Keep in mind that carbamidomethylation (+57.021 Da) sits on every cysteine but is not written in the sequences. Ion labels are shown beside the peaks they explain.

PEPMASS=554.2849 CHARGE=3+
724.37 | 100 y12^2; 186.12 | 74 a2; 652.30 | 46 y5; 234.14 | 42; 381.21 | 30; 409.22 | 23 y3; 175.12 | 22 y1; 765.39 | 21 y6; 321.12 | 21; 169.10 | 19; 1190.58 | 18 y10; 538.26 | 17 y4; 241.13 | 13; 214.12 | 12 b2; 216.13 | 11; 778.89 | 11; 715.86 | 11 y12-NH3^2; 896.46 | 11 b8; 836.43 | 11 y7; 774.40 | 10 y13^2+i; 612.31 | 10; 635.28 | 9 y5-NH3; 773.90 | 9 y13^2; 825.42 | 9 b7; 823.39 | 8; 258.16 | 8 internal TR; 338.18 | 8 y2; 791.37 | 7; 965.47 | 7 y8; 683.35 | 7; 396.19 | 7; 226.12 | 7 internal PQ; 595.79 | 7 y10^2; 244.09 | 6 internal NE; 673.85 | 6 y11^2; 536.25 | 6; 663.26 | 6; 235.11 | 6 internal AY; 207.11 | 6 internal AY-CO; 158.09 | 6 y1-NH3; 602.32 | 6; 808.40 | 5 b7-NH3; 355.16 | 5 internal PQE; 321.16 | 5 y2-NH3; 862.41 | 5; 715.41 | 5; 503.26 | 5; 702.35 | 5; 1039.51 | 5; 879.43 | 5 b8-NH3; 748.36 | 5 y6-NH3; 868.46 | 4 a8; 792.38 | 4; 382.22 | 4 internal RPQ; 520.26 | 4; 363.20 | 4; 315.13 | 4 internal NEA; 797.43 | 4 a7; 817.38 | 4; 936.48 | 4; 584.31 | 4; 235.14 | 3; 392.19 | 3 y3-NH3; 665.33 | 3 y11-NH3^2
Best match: NVTRPQEALNEAYR
Match probability: 99%
Elemental formula: C70H113N23O24 | Calculated monoisotopic mass: 1659.8329 Da | Share of listed intensity explained: 67% | Bonds covered: 12 of 13 | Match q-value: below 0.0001 | Species: Ruegeria pomeroyi | Measured neutral mass: 1659.833 Da | Order not fixed by the main ion series: P5-Q6

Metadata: The study's record names Alteromonas macleodii and Ruegeria pomeroyi DSS-3. Conditions of this sample: strain: DSS-3; material: cells; medium: glucose + acetate. Proteolysis: trypsin. The spectra were recorded on Orbitrap Fusion.